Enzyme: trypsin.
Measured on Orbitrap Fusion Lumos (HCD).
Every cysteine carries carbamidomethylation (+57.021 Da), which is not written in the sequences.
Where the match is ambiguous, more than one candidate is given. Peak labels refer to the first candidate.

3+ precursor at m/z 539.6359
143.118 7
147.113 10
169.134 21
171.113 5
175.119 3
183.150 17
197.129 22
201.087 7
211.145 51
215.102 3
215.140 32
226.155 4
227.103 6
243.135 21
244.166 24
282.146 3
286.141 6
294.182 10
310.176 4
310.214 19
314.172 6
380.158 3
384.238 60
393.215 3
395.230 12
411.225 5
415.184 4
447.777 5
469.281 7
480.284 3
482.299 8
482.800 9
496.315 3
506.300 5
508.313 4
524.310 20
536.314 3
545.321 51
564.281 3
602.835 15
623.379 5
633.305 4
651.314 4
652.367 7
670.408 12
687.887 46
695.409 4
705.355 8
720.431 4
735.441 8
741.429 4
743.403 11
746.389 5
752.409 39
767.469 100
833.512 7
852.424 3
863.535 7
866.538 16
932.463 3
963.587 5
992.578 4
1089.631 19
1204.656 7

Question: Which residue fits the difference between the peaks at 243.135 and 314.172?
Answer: The gap comes to 71.037. The residue that fits is alanine (A), residue mass 71.037.

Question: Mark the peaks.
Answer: 147.11 = y1+, 294.18 = y2+, 395.23 = y3+, 508.31 = y4+, 735.44 = y6+, 863.54 = y7+, 992.58 = y8+, 1089.63 = y9+, 545.32 = y9++, 1204.66 = y10+, 602.84 = y10++, 652.37 = y11++, 687.89 = y12++, 752.41 = y13++, 243.14 = b2+, 314.17 = b3+, 536.31 = y9-H2O++, 743.40 = y13-H2O++, 215.14 = a2+, 286.14 = internal-AVD, 415.18 = internal-EAVD, 695.41 = internal-PEKNLI

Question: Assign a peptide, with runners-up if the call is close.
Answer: IEAVDPEKNLITFK - 99%

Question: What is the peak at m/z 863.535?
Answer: The identity of the m/z 863.535 peak is y7+: the last 7 residues (KNLITFK), charge 1+.

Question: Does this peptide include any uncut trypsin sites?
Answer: Uncut after K8; total 1.